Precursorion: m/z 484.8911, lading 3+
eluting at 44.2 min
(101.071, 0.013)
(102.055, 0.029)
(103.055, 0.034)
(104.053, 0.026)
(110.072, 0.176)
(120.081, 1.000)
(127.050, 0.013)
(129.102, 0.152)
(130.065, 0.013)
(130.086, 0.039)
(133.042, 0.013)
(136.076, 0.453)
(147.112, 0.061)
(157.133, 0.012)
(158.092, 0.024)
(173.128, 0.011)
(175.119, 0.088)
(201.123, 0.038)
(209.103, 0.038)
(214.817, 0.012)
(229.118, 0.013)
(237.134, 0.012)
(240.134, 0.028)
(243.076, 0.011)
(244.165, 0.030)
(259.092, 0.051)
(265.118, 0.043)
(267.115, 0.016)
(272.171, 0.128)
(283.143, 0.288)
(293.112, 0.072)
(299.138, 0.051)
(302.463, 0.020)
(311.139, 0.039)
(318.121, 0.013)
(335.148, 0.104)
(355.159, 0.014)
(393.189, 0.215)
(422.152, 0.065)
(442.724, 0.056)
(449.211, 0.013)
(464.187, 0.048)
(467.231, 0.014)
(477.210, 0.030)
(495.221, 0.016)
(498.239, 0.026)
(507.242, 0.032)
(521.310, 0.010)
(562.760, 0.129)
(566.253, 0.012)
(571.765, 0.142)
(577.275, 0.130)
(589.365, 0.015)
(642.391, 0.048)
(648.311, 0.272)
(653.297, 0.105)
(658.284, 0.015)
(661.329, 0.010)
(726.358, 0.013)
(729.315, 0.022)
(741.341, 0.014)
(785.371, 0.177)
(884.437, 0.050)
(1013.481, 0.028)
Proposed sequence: FYEEVHALEC(cam)R (prob. 99%)
PTMs: carbamidomethylation on C10
Chemical formula: C64H93N17O20S
Mass error: +0.8 ppm
Bonds covered: 10 of 10
Measured neutral mass: 1451.651 Da
Residues the ladder does not order: none
Peak labels:
120.081: immonium F
136.076: immonium Y
283.143: a2
648.311: y5
393.189: y6 2+
785.371: y6
110.072: immonium H
571.765: y9 2+
577.275: y4
562.760: y9-H2O 2+
653.297: y10 2+
335.148: y2
175.119: y1
293.112: int(YE)
422.152: int(YEE)
442.724: y7 2+
259.092: int(EE)
884.437: y7
464.187: y3
265.118: int(YE-CO)
311.139: b2
209.103: int(HA)
201.123: int(EV-CO)
507.242: y8 2+
102.055: immonium E
1013.481: y8
498.239: y8-H2O 2+
158.092: y1-NH3
495.221: int(EEVH)
318.121: y2-NH3
229.118: int(EV)
133.042: immonium C(cam)
237.134: int(VH)

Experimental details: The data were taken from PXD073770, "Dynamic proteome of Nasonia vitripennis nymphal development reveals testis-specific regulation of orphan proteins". This one is from Nasonia vitripennis. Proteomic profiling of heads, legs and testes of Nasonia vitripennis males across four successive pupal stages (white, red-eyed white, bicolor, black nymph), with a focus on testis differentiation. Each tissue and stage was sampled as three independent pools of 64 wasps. Proteins were proteolysed with trypsin. Acquired on Q Exactive HF.